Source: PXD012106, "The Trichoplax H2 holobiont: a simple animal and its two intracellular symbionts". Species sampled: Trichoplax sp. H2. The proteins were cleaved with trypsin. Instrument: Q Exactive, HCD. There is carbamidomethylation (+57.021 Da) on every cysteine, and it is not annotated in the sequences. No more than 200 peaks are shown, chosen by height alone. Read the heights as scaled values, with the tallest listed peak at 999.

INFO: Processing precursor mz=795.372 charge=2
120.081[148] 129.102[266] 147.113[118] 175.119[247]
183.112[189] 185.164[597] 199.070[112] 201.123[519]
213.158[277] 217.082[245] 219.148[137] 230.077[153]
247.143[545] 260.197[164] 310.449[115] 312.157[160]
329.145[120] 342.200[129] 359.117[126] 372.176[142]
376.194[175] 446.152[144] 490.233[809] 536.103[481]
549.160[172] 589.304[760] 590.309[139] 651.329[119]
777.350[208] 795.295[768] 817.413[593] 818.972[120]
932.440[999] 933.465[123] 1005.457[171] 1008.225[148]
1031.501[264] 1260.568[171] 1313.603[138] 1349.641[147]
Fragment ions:
175.119,y(1)
376.194,y(3)
490.233,y(4)
589.304,y(5)
817.413,y(7)
932.440,y(8)
1031.501,y(9)
1260.568,y(11)
201.123,b(2)
183.112,b(2)-H2O
312.157,b(3)-H2O
185.164,internal-IV-CO
199.070,internal-SE-H2O
213.158,internal-IV
217.082,internal-SE
230.077,internal-ND
329.145,internal-NDV
359.117,internal-END
446.152,internal-SEND
590.309,y(5) 13C
Shortlist:
1. LSENDVDDIVNSNR (prob. 99%)
Modified residues: none
Calculated mass: 1588.7329 Da
Explained intensity: 61%
Bond coverage: 9 of 13
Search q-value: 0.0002
Observed mass: 1588.729 Da
Residues the ladder does not order: L1-S2, N4-D5, D8-I9, S12-N13